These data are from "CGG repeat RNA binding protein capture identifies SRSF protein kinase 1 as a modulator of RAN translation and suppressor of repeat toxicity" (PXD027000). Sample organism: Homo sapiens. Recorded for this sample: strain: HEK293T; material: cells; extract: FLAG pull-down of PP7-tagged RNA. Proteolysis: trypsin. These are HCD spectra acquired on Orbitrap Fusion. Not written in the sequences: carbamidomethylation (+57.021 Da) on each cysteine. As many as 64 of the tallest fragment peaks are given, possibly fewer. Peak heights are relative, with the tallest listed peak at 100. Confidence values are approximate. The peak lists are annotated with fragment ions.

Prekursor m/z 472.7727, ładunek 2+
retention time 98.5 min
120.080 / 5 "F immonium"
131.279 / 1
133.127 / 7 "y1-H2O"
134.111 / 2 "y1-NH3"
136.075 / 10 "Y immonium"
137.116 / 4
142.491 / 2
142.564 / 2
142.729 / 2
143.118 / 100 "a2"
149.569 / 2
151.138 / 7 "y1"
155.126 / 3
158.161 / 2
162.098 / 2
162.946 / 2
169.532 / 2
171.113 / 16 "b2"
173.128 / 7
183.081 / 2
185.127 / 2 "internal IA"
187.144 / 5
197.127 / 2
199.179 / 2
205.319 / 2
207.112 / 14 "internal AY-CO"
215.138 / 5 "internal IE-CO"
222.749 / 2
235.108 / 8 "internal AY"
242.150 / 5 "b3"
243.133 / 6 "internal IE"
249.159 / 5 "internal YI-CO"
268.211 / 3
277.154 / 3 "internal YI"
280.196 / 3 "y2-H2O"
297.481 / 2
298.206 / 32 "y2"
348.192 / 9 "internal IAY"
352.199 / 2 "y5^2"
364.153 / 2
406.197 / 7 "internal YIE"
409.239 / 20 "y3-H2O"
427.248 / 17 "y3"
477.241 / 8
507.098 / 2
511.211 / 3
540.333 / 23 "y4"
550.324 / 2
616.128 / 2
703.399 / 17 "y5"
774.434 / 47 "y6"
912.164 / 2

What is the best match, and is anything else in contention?
GIAYIEFK(+4.03)
Match probability: 0.99
Alternative assignments: none close